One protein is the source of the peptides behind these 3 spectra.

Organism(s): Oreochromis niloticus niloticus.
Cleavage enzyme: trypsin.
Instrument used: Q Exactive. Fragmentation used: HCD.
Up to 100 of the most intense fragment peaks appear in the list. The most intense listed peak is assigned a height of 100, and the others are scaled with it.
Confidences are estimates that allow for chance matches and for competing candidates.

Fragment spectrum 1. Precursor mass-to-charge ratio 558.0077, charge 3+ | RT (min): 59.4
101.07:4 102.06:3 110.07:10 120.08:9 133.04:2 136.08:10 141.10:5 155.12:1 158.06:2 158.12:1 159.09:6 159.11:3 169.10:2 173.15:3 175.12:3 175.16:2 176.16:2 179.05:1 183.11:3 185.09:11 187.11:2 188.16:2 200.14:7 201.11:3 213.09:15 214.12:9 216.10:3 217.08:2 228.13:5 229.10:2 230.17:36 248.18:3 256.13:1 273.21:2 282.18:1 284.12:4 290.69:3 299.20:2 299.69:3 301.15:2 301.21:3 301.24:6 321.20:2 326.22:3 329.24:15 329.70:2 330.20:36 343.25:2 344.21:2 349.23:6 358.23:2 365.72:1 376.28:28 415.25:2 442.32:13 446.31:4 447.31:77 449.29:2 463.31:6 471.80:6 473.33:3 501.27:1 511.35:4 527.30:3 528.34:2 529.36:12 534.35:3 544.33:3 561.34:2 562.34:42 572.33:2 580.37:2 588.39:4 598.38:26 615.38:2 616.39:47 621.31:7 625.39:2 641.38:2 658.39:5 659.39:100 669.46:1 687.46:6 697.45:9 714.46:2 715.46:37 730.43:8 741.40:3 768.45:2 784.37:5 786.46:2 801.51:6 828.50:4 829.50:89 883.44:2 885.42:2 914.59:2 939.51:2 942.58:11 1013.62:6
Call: [TMT6plex]-VLSSVNLAPDAK[TMT6plex] (0.99)
Assigned peaks:
  659.39 y4
  829.50 b6
  447.31 y2
  616.39 b4
  562.34 y3
  715.46 b5
  230.17 tag ion
  330.20 y4^2+
  376.28 y1
  598.38 b4-H2O
  329.24 b1
  213.09 int. PD
  442.32 b2
  529.36 b3
  185.09 int. PD-CO
  942.58 b7
  697.45 b5-H2O
  214.12 int. VN
  730.43 y5
  200.14 int. NL-CO
  801.51 a6
  1013.62 b8
  301.24 a1
  687.46 a5
  228.13 int. NL
  141.10 int. AP-CO
  511.35 b3-H2O
  588.39 a4
  284.12 int. APD
  544.33 y3-H2O
  159.11 int. SV-CO
  321.20 y4-H2O^2+
  641.38 y4-H2O
  914.59 a7
  187.11 int. SV
  301.15 int. SVN
  169.10 int. AP
  572.33 y9^2+
  282.18 int. LAP
  365.72 y5^2+

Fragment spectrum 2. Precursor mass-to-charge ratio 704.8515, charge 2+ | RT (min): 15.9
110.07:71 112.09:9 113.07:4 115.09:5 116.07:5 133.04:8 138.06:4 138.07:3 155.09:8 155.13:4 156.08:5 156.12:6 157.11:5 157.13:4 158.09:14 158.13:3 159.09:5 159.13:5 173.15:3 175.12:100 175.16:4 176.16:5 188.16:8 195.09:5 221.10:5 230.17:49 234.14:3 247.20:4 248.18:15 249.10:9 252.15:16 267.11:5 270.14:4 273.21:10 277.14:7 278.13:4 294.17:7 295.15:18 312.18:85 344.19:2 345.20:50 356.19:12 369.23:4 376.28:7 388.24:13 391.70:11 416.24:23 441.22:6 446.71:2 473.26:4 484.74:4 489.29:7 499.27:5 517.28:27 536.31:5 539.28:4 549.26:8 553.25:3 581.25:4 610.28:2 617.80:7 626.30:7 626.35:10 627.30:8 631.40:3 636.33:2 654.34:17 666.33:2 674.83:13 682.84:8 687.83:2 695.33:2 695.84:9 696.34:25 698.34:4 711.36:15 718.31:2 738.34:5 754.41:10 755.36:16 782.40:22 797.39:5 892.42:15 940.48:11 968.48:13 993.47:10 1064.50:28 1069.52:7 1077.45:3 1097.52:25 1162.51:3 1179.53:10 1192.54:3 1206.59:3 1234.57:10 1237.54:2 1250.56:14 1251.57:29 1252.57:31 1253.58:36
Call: [TMT6plex]-DATHGAWEHR (0.99)
Assigned peaks:
  175.12 y1
  312.18 y2
  110.07 imm(H)
  345.20 b1
  230.17 tag ion
  1064.50 y9
  517.28 b3
  1097.52 b8
  696.34 parent-NH3^2+
  416.24 b2
  782.40 b6
  295.15 y2-NH3
  654.34 b4
  755.36 y6
  711.36 b5
  892.42 y7
  158.09 y1-NH3
  968.48 b7
  388.24 a2
  356.19 b5^2+
  391.70 b6^2+
  940.48 a7
  993.47 y8
  754.41 a6
  695.84 parent-H2O^2+
  249.10 int. EH-H2O
  112.09 imm(R-NH3)
  627.30 y4
  549.26 b8^2+
  617.80 b9^2+
  489.29 a3
  294.17 y2-H2O
  1069.52 a8
  441.22 y3
  157.11 y1-H2O
  159.09 imm(W)
  499.27 b3-H2O
  738.34 y6-NH3
  267.11 int. EH
  195.09 int. HG
  484.74 b7^2+
  698.34 y5
  610.28 y4-NH3
  446.71 y7^2+
  636.33 b4-H2O

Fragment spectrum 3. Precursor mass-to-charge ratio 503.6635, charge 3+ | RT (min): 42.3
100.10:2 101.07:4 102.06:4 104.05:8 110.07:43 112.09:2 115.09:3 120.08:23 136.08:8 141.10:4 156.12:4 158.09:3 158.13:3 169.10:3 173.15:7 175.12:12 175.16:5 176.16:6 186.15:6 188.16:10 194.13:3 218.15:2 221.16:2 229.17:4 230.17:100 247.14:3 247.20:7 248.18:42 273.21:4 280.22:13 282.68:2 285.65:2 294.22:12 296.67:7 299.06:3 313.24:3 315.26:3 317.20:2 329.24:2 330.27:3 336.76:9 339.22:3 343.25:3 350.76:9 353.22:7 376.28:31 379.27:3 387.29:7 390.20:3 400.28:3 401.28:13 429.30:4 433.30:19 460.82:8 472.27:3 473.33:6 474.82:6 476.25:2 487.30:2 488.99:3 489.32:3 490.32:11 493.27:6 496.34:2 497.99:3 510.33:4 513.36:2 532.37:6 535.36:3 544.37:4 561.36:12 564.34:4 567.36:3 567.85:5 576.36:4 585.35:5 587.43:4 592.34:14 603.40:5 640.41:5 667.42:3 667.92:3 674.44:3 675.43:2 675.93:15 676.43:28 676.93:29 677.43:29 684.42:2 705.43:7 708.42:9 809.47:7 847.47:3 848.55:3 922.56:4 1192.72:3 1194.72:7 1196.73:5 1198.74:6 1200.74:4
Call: [TMT6plex]-K[TMT6plex]LTFANK[TMT6plex] (0.99)
Assigned peaks:
  230.17 tag ion
  376.28 y1
  120.08 imm(F)
  401.28 b3^2+
  294.22 b1^2+
  561.36 y3
  490.32 y2
  350.76 b2^2+
  708.42 y4
  809.47 y5
  474.82 b4^2+
  510.33 b5^2+
  922.56 y6
  587.43 b1
  567.36 b6^2+
  497.99 parent-NH3^3+

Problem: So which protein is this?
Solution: Neutral alpha-glucosidase AB (GANAB, I3JCS3).

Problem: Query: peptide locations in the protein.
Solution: DATHGAWEHR (568-577), KLTFANK (871-877), VLSSVNLAPDAK (878-889).

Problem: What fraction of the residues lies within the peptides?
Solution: Covered: 29 of 951 residues = 3%.